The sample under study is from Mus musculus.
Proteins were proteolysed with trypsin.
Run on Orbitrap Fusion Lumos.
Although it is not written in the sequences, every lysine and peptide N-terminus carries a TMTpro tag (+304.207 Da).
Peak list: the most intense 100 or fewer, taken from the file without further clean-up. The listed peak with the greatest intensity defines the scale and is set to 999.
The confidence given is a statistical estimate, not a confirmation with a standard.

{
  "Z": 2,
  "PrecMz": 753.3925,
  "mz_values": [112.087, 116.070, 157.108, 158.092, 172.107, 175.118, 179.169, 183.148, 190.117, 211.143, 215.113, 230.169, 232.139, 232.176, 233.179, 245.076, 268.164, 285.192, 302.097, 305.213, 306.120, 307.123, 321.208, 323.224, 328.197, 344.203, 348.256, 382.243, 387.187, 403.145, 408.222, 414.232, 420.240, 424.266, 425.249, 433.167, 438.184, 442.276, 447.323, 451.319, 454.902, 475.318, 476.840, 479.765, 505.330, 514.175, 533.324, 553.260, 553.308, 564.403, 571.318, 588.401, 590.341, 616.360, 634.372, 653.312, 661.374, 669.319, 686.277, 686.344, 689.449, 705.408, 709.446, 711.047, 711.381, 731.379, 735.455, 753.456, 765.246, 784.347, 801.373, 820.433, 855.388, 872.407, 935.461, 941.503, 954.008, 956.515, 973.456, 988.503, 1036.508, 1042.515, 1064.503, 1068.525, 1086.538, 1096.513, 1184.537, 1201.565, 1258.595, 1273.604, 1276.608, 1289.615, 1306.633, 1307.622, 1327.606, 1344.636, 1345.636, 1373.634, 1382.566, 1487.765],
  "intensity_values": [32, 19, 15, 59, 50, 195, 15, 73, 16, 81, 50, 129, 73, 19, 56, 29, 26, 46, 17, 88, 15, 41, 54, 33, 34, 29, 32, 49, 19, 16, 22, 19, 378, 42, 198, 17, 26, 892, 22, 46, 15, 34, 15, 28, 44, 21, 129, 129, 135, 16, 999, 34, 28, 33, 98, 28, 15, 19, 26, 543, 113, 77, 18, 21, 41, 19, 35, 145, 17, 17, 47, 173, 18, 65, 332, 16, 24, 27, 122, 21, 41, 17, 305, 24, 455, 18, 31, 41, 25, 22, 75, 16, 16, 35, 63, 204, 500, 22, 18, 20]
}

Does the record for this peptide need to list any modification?
Nope.

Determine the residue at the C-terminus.
Residue: arginine (R).

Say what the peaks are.
175.118 is y1, 232.139 is y2, 442.276 is y4, 571.318 is y5, 686.344 is y6, 801.373 is y7, 872.407 is y8, 973.456 is y9, 1086.538 is y10, 420.240 is b1, 533.324 is b2, 634.372 is b3, 705.408 is b4, 820.433 is b5, 935.461 is b6, 1064.503 is b7, 157.108 is y1-H2O, 158.092 is y1-NH3, 215.113 is y2-NH3, 328.197 is y3-NH3, 424.266 is y4-H2O, 425.249 is y4-NH3, 553.308 is y5-H2O, 669.319 is y6-NH3, 784.347 is y7-NH3, 855.388 is y8-NH3, 1068.525 is y10-H2O, 616.360 is b3-H2O, 505.330 is a2, 1036.508 is a7, 183.148 is int PL-CO, 211.143 is int PL, 245.076 is int DE, 268.164 is int PLG, 302.097 is int ADD, 403.145 is int TADD, 112.087 is immonium R-NH3, 305.213 is whole tag

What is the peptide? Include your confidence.
DITADDEPLGR (prob. 99%)

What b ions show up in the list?
b1, b2, b3, b4, b5, b6 and b7.

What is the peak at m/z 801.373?
At m/z 801.373 the ion is y7, which denotes the last 7 residues (DDEPLGR), charge 1+.

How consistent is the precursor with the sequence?
+0.7 ppm, based on a calculated m/z of 753.3920.

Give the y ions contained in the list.
y1, y2, y4, y5, y6, y7, y8, y9 and y10.